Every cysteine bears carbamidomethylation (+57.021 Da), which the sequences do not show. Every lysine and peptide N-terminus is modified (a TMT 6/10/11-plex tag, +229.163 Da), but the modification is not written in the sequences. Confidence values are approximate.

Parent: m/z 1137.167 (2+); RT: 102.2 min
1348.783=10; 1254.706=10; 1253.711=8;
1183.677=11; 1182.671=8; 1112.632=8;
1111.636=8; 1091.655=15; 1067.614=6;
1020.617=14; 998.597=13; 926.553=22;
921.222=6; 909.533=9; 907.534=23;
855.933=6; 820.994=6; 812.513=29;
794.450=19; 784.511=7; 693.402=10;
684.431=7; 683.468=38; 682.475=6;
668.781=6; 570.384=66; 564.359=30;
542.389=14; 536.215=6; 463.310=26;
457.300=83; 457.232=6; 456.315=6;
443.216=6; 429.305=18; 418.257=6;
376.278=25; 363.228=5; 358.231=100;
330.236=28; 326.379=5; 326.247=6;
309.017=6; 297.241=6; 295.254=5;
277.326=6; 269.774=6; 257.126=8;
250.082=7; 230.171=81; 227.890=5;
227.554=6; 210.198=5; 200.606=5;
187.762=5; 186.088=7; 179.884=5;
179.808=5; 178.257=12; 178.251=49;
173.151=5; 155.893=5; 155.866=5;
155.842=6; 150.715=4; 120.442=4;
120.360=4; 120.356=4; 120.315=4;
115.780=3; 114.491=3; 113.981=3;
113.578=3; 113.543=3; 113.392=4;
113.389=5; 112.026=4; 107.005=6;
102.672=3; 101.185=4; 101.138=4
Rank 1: QVLLENANAALLTETSK [high]
Formula: C94[13C]8H175N23[15N]2O32
Explained intensity: 70%
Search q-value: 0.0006
Protein match: Ferredoxin (Dhaf_2795, B8FXA0)
Residues: 99-115
Precursor neutral mass: 2272.319 Da
Order taken from the database: A7-N8
Fragment ions: 376.278 y1; 463.310 y2; 564.359 y3; 693.402 y4; 794.450 y5; 907.534 y6; 1020.617 y7; 1091.655 y8; 358.231 b1; 457.300 b2; 570.384 b3; 683.468 b4; 812.513 b5; 926.553 b6; 1111.636 b8; 1182.671 b9; 1253.711 b10; 909.533 b6-NH3; 1348.783 b11-H2O; 330.236 a1; 429.305 a2; 542.389 a3; 186.088 int NA; 257.126 int ANA; 326.247 int VLL; 230.171 cleaved tag; 1112.632 b8 13C; 1183.677 b9 13C; 1254.706 b10 13C

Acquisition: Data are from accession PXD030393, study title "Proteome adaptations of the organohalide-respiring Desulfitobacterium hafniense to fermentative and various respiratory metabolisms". Source organism: Desulfitobacterium hafniense DCB-2. Conditions of this sample: strain: DCB-2; material: cells; extract: OFF-Gel peptide fraction; fraction: 02. Digestion protease: trypsin. Note that the data were acquired on Orbitrap Fusion Lumos with HCD fragmentation.